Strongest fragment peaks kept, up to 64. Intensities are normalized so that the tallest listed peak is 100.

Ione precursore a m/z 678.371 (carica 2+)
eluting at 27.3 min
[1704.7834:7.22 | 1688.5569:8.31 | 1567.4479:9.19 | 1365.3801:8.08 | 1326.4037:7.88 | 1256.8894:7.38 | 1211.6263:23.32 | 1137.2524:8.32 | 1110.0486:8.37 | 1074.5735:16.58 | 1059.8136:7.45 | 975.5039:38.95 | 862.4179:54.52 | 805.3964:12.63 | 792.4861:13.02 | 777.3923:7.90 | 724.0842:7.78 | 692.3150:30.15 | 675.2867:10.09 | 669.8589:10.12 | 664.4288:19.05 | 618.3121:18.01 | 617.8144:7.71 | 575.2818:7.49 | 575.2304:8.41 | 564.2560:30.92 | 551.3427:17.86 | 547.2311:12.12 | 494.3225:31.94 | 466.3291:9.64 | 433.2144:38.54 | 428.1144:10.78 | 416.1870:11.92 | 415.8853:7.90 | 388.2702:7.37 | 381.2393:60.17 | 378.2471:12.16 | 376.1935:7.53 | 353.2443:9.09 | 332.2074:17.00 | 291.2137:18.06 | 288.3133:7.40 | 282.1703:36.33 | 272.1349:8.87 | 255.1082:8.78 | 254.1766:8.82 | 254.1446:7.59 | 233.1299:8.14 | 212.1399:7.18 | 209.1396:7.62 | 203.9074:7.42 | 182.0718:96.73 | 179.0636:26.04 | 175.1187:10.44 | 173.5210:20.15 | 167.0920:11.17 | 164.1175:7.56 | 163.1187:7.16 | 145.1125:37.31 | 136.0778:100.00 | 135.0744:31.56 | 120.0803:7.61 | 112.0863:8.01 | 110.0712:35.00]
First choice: (+144.10)-HVIGLQMGSNR (confidence 99%)
PTMs: an iTRAQ 4-plex tag on the N-terminus; Elemental formula: C54[13C]3H98N19[15N]O16S; Bonds covered: 9 of 10; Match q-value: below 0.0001; Precursor neutral mass: 1354.727 Da
Peak identities: 110.0712 imm H, 112.0863 imm R-17, 175.1187 y1, 254.1766 a1, 272.1349 y2-17, 282.1703 b1, 353.2443 a2, 376.1935 y3, 381.2393 b2, 416.1870 y4-17, 433.2144 y4, 466.3291 a3, 494.3225 b3, 547.2311 y5-17, 551.3427 b4, 564.2560 y5, 664.4288 b5, 669.8589 p-17(2+), 675.2867 y6-17, 692.3150 y6, 792.4861 b6, 805.3964 y7, 862.4179 y8, 975.5039 y9, 1074.5735 y10

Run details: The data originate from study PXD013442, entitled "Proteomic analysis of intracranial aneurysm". Source species: Homo sapiens. Experimental condition: material: brain vessel tissue; groups in itraq mix: control and three intracranial aneurysm subgroups (pooled). Digestion enzyme: trypsin. Fragmentation: HCD; instrument: LTQ Orbitrap.